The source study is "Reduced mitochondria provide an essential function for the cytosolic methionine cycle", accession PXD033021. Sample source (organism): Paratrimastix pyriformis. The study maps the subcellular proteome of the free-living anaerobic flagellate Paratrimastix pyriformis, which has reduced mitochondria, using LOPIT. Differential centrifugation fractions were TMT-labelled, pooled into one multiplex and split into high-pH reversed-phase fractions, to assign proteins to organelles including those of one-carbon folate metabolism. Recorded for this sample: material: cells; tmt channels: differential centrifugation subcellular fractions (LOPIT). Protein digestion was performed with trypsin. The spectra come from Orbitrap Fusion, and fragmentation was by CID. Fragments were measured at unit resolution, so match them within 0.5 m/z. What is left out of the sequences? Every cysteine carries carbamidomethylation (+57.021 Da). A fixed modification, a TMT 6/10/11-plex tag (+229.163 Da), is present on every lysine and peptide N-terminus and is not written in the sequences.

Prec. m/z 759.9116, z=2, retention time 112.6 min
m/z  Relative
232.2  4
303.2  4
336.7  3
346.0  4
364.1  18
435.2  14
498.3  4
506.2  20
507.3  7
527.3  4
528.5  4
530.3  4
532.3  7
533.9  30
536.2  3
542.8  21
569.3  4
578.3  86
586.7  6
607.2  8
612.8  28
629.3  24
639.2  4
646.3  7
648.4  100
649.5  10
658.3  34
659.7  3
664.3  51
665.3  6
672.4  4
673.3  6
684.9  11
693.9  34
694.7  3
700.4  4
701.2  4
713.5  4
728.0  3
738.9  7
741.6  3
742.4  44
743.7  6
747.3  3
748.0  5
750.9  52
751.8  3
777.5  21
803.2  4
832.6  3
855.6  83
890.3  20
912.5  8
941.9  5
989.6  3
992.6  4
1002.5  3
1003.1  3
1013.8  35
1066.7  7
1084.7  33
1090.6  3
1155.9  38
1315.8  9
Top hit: AGATVLLGTAACAN (confident, 99%)
Formula: C61[13C]4H112N17[15N]O21S; Monoisotopic mass: 1517.8075 Da; Explained intensity: 51%; Bonds covered: 10 of 13; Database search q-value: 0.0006; From protein: Phospholipase D (PAPYR_1545, A0ABQ8URV9); Organism: Paratrimastix pyriformis; Cleavage: one end was not made by the enzyme
Assigned peaks: 364.1 is y3+ | 435.2 is y4+ | 506.2 is y5+ | 507.3 is y5+ isotope | 530.3 is b4+ | 607.2 is y6+ | 629.3 is b5+ | 646.3 is y7-H2O+ | 664.3 is y7+ | 665.3 is y7+ isotope | 742.4 is b6+ | 750.9 is precursor-H2O++ | 777.5 is y8+ | 855.6 is b7+ | 890.3 is y9+ | 912.5 is b8+ | 989.6 is y10+ | 1013.8 is b9+ | 1066.7 is b10-H2O+ | 1084.7 is b10+ | 1090.6 is y11+ | 1155.9 is b11+ | 1315.8 is b12+